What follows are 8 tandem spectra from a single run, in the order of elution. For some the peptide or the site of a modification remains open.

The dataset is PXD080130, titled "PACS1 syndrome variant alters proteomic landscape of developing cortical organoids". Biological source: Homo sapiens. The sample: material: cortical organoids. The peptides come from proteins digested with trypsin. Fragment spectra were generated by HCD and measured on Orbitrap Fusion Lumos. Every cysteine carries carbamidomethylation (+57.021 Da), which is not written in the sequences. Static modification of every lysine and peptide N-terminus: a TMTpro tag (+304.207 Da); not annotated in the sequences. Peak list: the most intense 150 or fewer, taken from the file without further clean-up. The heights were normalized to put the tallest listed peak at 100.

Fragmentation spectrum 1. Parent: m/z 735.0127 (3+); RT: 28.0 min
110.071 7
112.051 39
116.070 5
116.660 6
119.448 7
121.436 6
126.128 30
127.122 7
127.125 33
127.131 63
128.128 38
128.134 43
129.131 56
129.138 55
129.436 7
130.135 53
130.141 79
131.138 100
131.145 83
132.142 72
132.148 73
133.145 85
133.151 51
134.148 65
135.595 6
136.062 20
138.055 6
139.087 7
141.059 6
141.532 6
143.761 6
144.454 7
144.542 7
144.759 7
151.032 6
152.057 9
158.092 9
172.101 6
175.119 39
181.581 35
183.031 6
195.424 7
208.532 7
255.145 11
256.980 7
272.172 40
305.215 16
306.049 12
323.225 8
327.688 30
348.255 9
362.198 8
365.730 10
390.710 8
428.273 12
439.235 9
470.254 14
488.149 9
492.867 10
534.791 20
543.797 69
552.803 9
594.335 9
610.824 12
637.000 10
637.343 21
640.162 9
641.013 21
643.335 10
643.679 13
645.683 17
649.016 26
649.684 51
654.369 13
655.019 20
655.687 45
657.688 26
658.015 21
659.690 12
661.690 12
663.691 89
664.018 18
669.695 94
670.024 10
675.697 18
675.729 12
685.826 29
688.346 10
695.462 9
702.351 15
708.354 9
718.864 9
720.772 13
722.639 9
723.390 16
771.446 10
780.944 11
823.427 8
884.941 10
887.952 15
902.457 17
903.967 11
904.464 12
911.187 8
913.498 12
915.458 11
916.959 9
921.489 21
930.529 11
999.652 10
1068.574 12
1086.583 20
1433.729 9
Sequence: RPAEATSS(+79.97)PTS(+79.97)PERPR, 0.85
Fragment annotation:
y1 175.119
y2 272.172
y3 428.273
y5 654.369
y5++ 327.688
b6 930.529
y1-NH3 158.092
y2-NH3 255.145
y5-NH3 637.343
y6-H3PO4 723.390
y6-H3PO4++ 362.198
y8-H3PO4 921.489
b6-NH3 913.498
b8-H3PO4 1086.583
b8-H3PO4++ 543.797
precursor-H3PO4+++ 702.351
cleaved tag 305.215
reporter ion 126.128
reporter ion 127.122
reporter ion 127.125
reporter ion 127.131
reporter ion 128.128
reporter ion 128.134
reporter ion 129.131
reporter ion 129.138
reporter ion 130.135
reporter ion 130.141
reporter ion 131.138
reporter ion 131.145
reporter ion 132.142
reporter ion 132.148
reporter ion 133.145
reporter ion 133.151
reporter ion 134.148

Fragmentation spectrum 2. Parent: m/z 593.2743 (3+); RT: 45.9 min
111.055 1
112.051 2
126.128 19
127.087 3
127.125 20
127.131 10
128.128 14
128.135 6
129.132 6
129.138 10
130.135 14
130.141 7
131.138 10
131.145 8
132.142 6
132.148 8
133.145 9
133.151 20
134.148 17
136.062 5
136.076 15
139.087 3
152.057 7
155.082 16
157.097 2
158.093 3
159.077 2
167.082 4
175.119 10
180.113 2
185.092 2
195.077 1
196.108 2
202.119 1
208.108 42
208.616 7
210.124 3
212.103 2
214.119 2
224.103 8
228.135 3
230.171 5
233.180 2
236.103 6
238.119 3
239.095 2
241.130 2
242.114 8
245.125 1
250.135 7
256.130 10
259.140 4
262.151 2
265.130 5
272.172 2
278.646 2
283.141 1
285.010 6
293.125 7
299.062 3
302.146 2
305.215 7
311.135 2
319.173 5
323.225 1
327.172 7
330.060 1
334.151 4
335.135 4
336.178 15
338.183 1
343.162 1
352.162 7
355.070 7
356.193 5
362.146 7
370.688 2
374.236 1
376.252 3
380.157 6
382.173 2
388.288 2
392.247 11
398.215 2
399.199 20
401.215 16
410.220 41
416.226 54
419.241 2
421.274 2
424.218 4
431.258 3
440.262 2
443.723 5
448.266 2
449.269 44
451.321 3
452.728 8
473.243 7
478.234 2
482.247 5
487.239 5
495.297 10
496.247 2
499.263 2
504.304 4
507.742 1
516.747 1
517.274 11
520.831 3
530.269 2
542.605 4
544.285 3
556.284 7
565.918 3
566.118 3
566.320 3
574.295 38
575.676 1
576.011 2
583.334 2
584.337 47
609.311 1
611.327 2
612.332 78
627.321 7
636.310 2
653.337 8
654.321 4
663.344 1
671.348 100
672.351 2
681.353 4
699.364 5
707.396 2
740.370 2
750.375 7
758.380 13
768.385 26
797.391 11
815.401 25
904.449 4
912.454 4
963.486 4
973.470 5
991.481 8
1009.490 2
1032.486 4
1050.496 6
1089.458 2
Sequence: SGYSS(+79.97)PGSPGTPGSR, 0.98
Fragment annotation:
y1 175.119
y2 262.151
y3 319.173
y4 416.226
y4++ 208.616
y5 517.274
y5++ 259.140
y6 574.295
y7 671.348
y7++ 336.178
y8 758.380
y9 815.401
y10 912.454
b1 392.247
b2 449.269
b3 612.332
b4 699.364
y1-NH3 158.093
y2-NH3 245.125
y3-NH3 302.146
y4-H2O 398.215
y4-NH3 399.199
y5-H2O 499.263
y5-H2O++ 250.135
y6-H2O 556.284
y6-H2O++ 278.646
y7-H2O 653.337
y7-NH3 654.321
y7-H2O++ 327.172
y8-H2O 740.370
y8-H2O++ 370.688
y9-H2O 797.391
b2-H2O 431.258
b4-H2O 681.353
b5-H3PO4 768.385
b8-H3PO4 1009.490
b8-H2O 1089.458
a2 421.274
a3 584.337
internal-PG-CO 127.087
internal-PG 155.082
internal-SP-CO 157.097
internal-GT 159.077
internal-SP-H2O 167.082
internal-SP 185.092
internal-PGS-H2O 224.103
internal-PGT-H2O 238.119
internal-PGS 242.114
internal-PGT 256.130
internal-SPGT 343.162
immonium Y 136.076
cleaved tag 305.215
reporter ion 126.128
reporter ion 127.125
reporter ion 127.131
reporter ion 128.128
reporter ion 128.135
reporter ion 129.132
reporter ion 129.138
reporter ion 130.135
reporter ion 130.141
reporter ion 131.138
reporter ion 131.145
reporter ion 132.142
reporter ion 132.148
reporter ion 133.145
reporter ion 133.151
reporter ion 134.148
y7 M+1 672.351

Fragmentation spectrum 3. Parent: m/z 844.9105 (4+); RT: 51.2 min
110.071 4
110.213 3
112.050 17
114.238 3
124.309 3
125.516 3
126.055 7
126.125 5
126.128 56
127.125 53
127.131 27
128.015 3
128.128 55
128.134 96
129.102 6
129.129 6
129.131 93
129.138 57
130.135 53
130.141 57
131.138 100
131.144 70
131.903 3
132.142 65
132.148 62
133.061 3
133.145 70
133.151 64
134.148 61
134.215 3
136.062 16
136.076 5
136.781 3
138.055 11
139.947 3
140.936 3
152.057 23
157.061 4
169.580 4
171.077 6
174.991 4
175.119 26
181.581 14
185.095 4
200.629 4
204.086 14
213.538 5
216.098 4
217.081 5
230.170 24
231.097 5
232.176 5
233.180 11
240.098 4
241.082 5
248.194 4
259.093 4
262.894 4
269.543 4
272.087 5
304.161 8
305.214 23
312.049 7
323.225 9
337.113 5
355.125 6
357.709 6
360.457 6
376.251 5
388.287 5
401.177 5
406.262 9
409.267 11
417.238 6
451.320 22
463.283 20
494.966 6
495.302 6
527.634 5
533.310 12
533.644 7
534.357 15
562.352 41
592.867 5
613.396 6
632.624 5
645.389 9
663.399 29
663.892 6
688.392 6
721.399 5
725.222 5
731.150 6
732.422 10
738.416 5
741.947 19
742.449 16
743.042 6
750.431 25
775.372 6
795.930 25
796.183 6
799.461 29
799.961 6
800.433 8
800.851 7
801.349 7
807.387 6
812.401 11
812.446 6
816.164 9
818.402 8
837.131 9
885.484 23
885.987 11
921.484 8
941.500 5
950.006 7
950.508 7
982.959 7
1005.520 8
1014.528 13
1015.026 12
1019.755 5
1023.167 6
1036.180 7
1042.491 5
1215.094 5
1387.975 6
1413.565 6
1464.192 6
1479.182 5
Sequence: TGVTSTS(+79.97)DSEEEGDDQEGEKKR, 0.40 or TGVTSTSDS(+79.97)EEEGDDQEGEKKR, 0.35 or TGVTST(+79.97)SDSEEEGDDQEGEKKR, 0.20
Fragment annotation for the first candidate:
y1 175.119
y5++ 613.396
y5+++ 409.267
y7++ 741.947
y7+++ 494.966
y8++ 799.461
y8+++ 533.310
y10++ 885.484
y11++ 950.006
y12++ 1014.528
b1 406.262
b2 463.283
b3 562.352
b4 663.399
b5 750.431
y11-NH3++ 941.500
y12-H2O++ 1005.520
b4-H2O 645.389
b5-H2O 732.422
a3 534.357
cleaved tag 305.214
reporter ion 126.125
reporter ion 126.128
reporter ion 127.125
reporter ion 127.131
reporter ion 128.128
reporter ion 128.134
reporter ion 129.129
reporter ion 129.131
reporter ion 129.138
reporter ion 130.135
reporter ion 130.141
reporter ion 131.138
reporter ion 131.144
reporter ion 132.142
reporter ion 132.148
reporter ion 133.145
reporter ion 133.151
reporter ion 134.148
y7+++ M+1 495.302
y8+++ M+1 533.644
y7++ M+1 742.449
y8++ M+1 799.961
y10++ M+1 885.987
y11++ M+1 950.508
y12++ M+1 1015.026

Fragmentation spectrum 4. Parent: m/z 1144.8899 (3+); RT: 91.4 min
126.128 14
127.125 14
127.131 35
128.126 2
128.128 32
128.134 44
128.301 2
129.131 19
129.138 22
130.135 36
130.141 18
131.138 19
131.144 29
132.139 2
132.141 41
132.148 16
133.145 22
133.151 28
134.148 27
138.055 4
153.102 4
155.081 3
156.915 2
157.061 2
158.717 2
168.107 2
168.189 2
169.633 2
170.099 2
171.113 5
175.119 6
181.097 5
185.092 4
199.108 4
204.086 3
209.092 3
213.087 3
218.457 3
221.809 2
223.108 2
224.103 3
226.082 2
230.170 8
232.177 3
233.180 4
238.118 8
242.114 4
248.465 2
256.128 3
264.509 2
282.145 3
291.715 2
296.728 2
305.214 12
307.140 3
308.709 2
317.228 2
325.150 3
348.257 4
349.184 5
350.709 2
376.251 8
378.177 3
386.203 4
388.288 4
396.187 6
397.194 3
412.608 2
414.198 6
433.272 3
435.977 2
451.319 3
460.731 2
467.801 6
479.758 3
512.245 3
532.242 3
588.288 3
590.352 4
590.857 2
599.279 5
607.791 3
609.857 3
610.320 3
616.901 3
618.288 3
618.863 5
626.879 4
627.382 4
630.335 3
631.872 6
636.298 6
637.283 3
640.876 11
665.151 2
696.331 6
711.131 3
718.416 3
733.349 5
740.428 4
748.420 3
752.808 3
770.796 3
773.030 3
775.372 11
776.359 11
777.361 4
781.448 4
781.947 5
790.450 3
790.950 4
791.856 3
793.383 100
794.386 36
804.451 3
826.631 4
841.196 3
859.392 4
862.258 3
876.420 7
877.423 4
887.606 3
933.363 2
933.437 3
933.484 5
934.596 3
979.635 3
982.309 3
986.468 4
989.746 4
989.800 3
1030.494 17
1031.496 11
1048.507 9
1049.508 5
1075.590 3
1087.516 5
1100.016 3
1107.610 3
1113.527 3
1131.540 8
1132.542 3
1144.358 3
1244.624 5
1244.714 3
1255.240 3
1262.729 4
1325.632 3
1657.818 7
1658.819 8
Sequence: AGKS(+79.97)GTSTPTTPGSTAITPGT(+79.97)PPSYSSR, 0.75 or AGKS(+79.97)GTSTPTTPGSTAIT(+79.97)PGTPPSYSSR, 0.10
Fragment annotation for the first candidate:
y1 175.119
y3 349.184
y4 512.245
y5 599.279
y6 696.331
y7 793.383
b1 376.251
b2 433.272
y7-H2O 775.372
y7-NH3 776.359
y8-H3PO4 876.420
y9-H3PO4 933.437
y10-H3PO4 1030.494
y11-H3PO4 1131.540
y12-H3PO4 1244.624
y17-H3PO4 1657.818
b4-H3PO4 934.596
b4-H3PO4++ 467.801
b7-H3PO4++ 590.352
b7-H2O++ 630.335
b8-H3PO4++ 640.876
b11-H3PO4++ 790.450
a1 348.257
internal-PG 155.081
internal-TP-CO 171.113
internal-TP-H2O 181.097
internal-PS 185.092
internal-TP 199.108
internal-PGS-H2O 224.103
internal-TPG-H2O 238.118
internal-PGS 242.114
internal-TPG 256.128
internal-PPS 282.145
internal-PGSTA 414.198
internal-PPSYS 532.242
cleaved tag 305.214
reporter ion 126.128
reporter ion 127.125
reporter ion 127.131
reporter ion 128.126
reporter ion 128.128
reporter ion 128.134
reporter ion 129.131
reporter ion 129.138
reporter ion 130.135
reporter ion 130.141
reporter ion 131.138
reporter ion 131.144
reporter ion 132.139
reporter ion 132.141
reporter ion 132.148
reporter ion 133.145
reporter ion 133.151
reporter ion 134.148
b7-H3PO4++ M+1 590.857
y7-NH3 M+1 777.361
b11-H3PO4++ M+1 790.950
y7 M+1 794.386
y8-H3PO4 M+1 877.423
y10-H3PO4 M+1 1031.496
y11-H3PO4 M+1 1132.542
y17-H3PO4 M+1 1658.819

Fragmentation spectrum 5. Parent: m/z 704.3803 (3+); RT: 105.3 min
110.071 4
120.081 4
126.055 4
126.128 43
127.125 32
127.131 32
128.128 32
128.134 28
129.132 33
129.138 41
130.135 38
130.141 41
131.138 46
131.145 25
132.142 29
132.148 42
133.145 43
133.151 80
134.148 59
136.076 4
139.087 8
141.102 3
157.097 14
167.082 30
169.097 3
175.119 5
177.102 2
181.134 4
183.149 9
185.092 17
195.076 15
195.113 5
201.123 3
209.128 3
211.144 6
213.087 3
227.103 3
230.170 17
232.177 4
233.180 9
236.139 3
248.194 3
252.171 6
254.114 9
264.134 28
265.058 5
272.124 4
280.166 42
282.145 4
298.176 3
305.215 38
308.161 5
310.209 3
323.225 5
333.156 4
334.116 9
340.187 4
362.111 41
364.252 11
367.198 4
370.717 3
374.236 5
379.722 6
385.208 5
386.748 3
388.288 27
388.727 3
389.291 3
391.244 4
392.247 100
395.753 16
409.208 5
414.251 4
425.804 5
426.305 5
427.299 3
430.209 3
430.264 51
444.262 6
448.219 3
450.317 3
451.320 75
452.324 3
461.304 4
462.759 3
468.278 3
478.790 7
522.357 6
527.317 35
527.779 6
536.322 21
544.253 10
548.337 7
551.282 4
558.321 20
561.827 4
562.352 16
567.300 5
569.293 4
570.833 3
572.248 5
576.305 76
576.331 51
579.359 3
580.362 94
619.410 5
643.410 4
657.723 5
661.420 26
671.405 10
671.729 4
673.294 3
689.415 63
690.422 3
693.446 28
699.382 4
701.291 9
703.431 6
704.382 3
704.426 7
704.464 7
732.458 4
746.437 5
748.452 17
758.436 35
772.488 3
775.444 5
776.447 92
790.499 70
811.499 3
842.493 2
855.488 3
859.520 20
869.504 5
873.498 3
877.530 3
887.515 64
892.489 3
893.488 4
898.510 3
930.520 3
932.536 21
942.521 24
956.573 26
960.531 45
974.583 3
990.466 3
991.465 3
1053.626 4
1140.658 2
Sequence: SPSLSPSPPS(+79.97)PLEK, 0.99
Fragment annotation:
y1 451.320
y2 580.362
y3 693.446
y4 790.499
y4++ 395.753
y6++ 527.779
y7++ 576.305
b1 392.247
b3 576.331
b4 689.415
b5 776.447
b6 873.498
b7 960.531
y2-H2O 562.352
y4-H2O 772.488
y4-H2O++ 386.748
y5-H3PO4 859.520
y5-H3PO4++ 430.264
y6-H3PO4 956.573
y6-H3PO4++ 478.790
y7-H3PO4 1053.626
y7-H3PO4++ 527.317
y7-H2O++ 567.300
y8-H3PO4 1140.658
y8-H3PO4++ 570.833
b3-H2O 558.321
b4-H2O 671.405
b5-H2O 758.436
b6-H2O 855.488
b7-H2O 942.521
a1 364.252
a2 461.304
a3 548.337
a4 661.420
a5 748.452
a7 932.536
precursor+++ 704.382
internal-PS-CO 157.097
internal-PS-H2O 167.082
internal-PL-CO 183.149
internal-PS 185.092
internal-PP 195.113
internal-SL 201.123
internal-PL 211.144
internal-SPS-H2O 254.114
internal-PSP-H2O 264.134
internal-PS(+79.97) 265.058
internal-SPS 272.124
internal-PSL-H2O 280.166
internal-PSP 282.145
internal-PSL 298.176
internal-PLE 340.187
internal-PPS(+79.97) 362.111
internal-PSLS 385.208
internal-PSLSPS 569.293
internal-PPS(+79.97)PL 572.248
internal-PPS(+79.97)PLE 701.291
cleaved tag 305.215
reporter ion 126.128
reporter ion 127.125
reporter ion 127.131
reporter ion 128.128
reporter ion 128.134
reporter ion 129.132
reporter ion 129.138
reporter ion 130.135
reporter ion 130.141
reporter ion 131.138
reporter ion 131.145
reporter ion 132.142
reporter ion 132.148
reporter ion 133.145
reporter ion 133.151
reporter ion 134.148
y1 M+1 452.324
b4 M+1 690.422

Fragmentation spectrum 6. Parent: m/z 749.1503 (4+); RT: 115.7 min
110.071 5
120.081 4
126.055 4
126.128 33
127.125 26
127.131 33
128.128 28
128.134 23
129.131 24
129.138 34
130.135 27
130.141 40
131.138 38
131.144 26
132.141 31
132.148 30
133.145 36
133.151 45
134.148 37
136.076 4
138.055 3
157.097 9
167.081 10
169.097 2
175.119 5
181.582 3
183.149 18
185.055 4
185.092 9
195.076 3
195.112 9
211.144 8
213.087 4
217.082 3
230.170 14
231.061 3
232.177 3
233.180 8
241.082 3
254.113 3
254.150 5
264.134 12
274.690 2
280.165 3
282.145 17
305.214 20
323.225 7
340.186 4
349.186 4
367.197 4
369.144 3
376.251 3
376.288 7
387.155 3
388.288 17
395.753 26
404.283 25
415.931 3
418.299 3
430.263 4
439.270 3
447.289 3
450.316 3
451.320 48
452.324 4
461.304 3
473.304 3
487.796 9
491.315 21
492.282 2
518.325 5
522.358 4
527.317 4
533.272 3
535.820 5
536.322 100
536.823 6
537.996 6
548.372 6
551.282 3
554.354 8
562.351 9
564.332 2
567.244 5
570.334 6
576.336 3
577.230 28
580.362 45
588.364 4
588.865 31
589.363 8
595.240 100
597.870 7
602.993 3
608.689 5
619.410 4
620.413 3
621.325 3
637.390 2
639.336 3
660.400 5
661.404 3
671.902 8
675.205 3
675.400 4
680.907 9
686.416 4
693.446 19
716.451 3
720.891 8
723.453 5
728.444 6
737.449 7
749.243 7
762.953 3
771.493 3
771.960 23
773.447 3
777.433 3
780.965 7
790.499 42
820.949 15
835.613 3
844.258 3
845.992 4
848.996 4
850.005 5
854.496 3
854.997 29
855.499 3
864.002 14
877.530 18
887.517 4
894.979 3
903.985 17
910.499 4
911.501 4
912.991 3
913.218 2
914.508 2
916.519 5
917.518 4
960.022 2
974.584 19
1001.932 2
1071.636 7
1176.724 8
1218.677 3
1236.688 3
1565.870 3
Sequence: VSPSKS(+79.97)PSLS(+79.97)PSPPSPLEK, 0.55 or VSPSKS(+79.97)PSLSPS(+79.97)PPSPLEK, 0.25 or VSPSKS(+79.97)PS(+79.97)LSPSPPSPLEK, 0.10 or VSPSKSPS(+79.97)LS(+79.97)PSPPSPLEK, 0.05
Fragment annotation for the first candidate:
y1 451.320
y2 580.362
y3 693.446
y4 790.499
y4++ 395.753
y5 877.530
y5++ 439.270
y6 974.584
y6++ 487.796
y7 1071.636
y7++ 536.322
b1 404.283
b2 491.315
b3 588.364
b4 675.400
b5++ 554.354
y2-H2O 562.351
y5-H2O++ 430.263
y7-H2O++ 527.317
b2-H2O 473.304
b6-H3PO4 1176.724
b6-H3PO4++ 588.865
b7-H3PO4++ 637.390
b8-H3PO4++ 680.907
b8-H2O++ 720.891
b9-H3PO4++ 737.449
b9-H2O++ 777.433
b10-H3PO4++ 820.949
b12-H3PO4++ 912.991
a1 376.288
internal-SP-CO 157.097
internal-SP-H2O 167.081
internal-PL-CO 183.149
internal-SP 185.092
internal-PP 195.112
internal-PL 211.144
internal-PSP-H2O 264.134
internal-PSP 282.145
internal-PLE 340.186
internal-PPSPL 492.282
internal-PPSPLE 621.325
cleaved tag 305.214
reporter ion 126.128
reporter ion 127.125
reporter ion 127.131
reporter ion 128.128
reporter ion 128.134
reporter ion 129.131
reporter ion 129.138
reporter ion 130.135
reporter ion 130.141
reporter ion 131.138
reporter ion 131.144
reporter ion 132.141
reporter ion 132.148
reporter ion 133.145
reporter ion 133.151
reporter ion 134.148
y1 M+1 452.324
y7++ M+1 536.823
b6-H3PO4++ M+1 589.363

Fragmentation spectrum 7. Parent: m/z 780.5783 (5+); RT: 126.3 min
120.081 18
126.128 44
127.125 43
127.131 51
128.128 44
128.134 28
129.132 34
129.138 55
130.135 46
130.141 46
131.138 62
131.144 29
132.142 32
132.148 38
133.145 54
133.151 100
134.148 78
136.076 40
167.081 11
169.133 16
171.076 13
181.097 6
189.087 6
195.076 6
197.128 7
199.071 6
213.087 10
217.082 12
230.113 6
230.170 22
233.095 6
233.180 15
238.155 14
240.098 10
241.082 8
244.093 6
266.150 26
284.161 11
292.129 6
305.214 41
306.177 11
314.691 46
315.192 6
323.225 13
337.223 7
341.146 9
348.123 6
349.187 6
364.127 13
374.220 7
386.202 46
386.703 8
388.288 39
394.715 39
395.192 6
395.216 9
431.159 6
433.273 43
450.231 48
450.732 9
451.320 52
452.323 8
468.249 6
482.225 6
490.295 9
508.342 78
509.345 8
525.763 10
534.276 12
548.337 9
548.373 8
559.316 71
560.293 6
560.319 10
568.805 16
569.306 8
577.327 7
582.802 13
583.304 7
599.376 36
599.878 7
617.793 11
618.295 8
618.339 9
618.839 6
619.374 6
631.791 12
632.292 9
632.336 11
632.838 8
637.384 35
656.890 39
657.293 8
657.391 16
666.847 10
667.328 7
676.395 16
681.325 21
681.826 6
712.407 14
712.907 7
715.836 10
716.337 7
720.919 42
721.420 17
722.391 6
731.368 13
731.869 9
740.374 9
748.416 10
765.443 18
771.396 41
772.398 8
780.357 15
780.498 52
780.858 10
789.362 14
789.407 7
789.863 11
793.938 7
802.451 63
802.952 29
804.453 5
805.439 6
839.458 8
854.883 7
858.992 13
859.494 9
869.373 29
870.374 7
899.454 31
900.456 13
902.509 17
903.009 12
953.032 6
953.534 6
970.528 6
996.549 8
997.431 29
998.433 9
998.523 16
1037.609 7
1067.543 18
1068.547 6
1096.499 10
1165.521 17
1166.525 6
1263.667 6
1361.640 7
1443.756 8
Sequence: QGS(+79.97)PDQVS(+79.97)PVSEMTSTSLYQDKQEGK, 0.99
Fragment annotation:
y1 451.320
y2 508.342
y3 637.384
y4 765.443
y5++ 599.376
y6++ 656.890
y7++ 720.919
y8++ 802.451
y9++ 858.992
y10++ 902.509
y11++ 953.032
y12++ 996.549
b1 433.273
b2 490.295
b3 657.293
b5 869.373
b6 997.431
b7 1096.499
y3-H2O 619.374
y4-NH3 748.416
y4-H2O++ 374.220
y7-NH3++ 712.407
y8-NH3++ 793.938
b3-H3PO4 559.316
b5-H3PO4 771.396
b6-H3PO4 899.454
b7-H3PO4 998.523
b8-H3PO4 1165.521
b10-H3PO4 1361.640
internal-PV-CO 169.133
internal-TS-H2O 171.076
internal-TS 189.087
internal-PV 197.128
internal-SE-H2O 199.071
internal-PD 213.087
internal-SE 217.082
internal-MT 233.095
internal-DQ 244.093
internal-PVS-H2O 266.150
internal-PVS 284.161
internal-YQ 292.129
internal-PDQ 341.146
internal-SEM 348.123
internal-VS(+79.97)P 364.127
internal-DK 548.337
internal-QDK 676.395
internal-QDKQ 804.453
internal-DKQE 805.439
internal-YQDK 839.458
immonium Y 136.076
cleaved tag 305.214
reporter ion 126.128
reporter ion 127.125
reporter ion 127.131
reporter ion 128.128
reporter ion 128.134
reporter ion 129.132
reporter ion 129.138
reporter ion 130.135
reporter ion 130.141
reporter ion 131.138
reporter ion 131.144
reporter ion 132.142
reporter ion 132.148
reporter ion 133.145
reporter ion 133.151
reporter ion 134.148
y1 M+1 452.323
y2 M+1 509.345
b3-H3PO4 M+1 560.319
y5++ M+1 599.878
y6++ M+1 657.391
y7-NH3++ M+1 712.907
y7++ M+1 721.420
b5-H3PO4 M+1 772.398
y8++ M+1 802.952
y9++ M+1 859.494
b5 M+1 870.374
b6-H3PO4 M+1 900.456
y10++ M+1 903.009
y11++ M+1 953.534
b6 M+1 998.433
b8-H3PO4 M+1 1166.525

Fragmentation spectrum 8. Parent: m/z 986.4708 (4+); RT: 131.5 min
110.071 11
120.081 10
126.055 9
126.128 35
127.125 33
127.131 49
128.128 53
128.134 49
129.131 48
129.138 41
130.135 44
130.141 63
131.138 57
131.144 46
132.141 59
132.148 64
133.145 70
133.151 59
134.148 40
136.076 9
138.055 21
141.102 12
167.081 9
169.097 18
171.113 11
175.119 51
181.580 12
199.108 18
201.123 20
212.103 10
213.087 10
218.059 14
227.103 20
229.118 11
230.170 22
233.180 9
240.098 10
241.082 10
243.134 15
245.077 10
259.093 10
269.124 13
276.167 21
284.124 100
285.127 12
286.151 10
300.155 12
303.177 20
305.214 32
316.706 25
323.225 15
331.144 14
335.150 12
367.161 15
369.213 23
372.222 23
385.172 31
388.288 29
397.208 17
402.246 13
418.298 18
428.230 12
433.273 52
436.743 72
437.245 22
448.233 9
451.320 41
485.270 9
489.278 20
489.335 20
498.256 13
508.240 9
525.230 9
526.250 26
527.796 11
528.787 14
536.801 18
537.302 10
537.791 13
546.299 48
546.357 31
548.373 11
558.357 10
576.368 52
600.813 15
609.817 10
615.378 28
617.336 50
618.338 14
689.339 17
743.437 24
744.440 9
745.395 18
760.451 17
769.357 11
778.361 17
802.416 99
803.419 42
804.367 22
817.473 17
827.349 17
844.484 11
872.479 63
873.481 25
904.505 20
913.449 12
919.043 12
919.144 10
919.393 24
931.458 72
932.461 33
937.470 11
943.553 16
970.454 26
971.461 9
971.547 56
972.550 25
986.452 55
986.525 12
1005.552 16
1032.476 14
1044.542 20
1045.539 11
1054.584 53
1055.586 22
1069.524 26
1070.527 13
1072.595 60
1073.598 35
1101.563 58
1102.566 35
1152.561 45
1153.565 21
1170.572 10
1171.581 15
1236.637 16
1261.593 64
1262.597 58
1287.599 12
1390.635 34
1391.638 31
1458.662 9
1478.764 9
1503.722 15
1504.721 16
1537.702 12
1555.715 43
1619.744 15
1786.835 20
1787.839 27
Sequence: LASPSGSTSSGLEVVAPEGTSAPGGGPGTLDDS(+79.97)ATICR, 0.55 or LASPSGSTSSGLEVVAPEGTSAPGGGPGTLDDSAT(+79.97)ICR, 0.35
Fragment annotation for the first candidate:
y1 175.119
y2 335.150
y3 448.233
y16++ 827.349
b1 418.298
b2 489.335
b3 576.368
b5 760.451
b6 817.473
b7 904.505
b8 1005.552
b11 1236.637
b13 1478.764
y6-H3PO4 689.339
y7-H3PO4 804.367
y8-H3PO4 919.393
y9-H3PO4 1032.476
y12-H3PO4 1287.599
y15-H3PO4 1458.662
y16-H3PO4 1555.715
y16-H3PO4++ 778.361
b3-H2O 558.357
a3 548.373
cleaved tag 305.214
reporter ion 126.128
reporter ion 127.125
reporter ion 127.131
reporter ion 128.128
reporter ion 128.134
reporter ion 129.131
reporter ion 129.138
reporter ion 130.135
reporter ion 130.141
reporter ion 131.138
reporter ion 131.144
reporter ion 132.141
reporter ion 132.148
reporter ion 133.145
reporter ion 133.151
reporter ion 134.148